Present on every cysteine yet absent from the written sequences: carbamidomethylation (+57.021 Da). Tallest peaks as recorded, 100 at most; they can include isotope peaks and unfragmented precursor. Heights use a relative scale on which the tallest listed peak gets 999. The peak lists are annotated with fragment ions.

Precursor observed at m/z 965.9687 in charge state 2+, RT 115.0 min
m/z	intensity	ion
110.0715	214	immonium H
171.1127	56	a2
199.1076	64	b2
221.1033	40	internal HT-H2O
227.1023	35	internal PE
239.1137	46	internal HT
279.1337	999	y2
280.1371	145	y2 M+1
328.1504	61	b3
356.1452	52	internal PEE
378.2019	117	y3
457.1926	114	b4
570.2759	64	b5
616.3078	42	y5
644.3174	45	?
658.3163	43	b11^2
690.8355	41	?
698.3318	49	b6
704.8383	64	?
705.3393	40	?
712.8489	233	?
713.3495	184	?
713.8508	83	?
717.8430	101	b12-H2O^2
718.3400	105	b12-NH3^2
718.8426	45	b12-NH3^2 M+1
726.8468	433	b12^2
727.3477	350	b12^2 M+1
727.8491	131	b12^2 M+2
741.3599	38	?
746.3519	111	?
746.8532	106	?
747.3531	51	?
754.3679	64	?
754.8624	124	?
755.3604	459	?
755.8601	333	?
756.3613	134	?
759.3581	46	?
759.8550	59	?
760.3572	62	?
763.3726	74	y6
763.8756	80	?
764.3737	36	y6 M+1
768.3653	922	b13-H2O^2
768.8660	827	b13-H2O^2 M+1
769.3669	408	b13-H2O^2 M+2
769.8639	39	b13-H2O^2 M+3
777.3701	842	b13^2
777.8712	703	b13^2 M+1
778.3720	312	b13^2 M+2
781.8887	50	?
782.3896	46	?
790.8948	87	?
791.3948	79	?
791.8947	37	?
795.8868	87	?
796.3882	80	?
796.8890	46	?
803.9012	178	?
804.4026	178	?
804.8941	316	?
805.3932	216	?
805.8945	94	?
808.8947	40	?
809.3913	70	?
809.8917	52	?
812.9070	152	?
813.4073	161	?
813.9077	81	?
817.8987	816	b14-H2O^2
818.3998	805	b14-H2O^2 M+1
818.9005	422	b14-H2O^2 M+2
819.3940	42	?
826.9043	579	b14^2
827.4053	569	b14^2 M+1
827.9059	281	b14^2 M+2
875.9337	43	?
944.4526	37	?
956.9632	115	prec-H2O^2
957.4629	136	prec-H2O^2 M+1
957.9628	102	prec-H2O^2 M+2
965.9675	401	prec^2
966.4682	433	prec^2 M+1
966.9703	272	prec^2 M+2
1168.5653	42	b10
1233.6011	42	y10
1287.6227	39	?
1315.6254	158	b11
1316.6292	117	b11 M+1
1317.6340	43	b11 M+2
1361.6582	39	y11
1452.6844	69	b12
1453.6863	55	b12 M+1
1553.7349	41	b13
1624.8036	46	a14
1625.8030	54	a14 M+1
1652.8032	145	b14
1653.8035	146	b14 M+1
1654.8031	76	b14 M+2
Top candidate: TPEELQAERNFHTVPY (prob. 0.98)
Modifications: none; Calculated mass: 1929.9221 Da; Share of listed intensity explained: 75%; Bond coverage: 10 of 15; Measured neutral mass: 1929.923 Da; Residues whose order the peaks leave open: T1-P2, A7-N10, P15-Y16

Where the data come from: The sample was sourced from Homo sapiens. Sample conditions: method: Q Exactive, LC-MS/MS. Peptide fragmentation: HCD.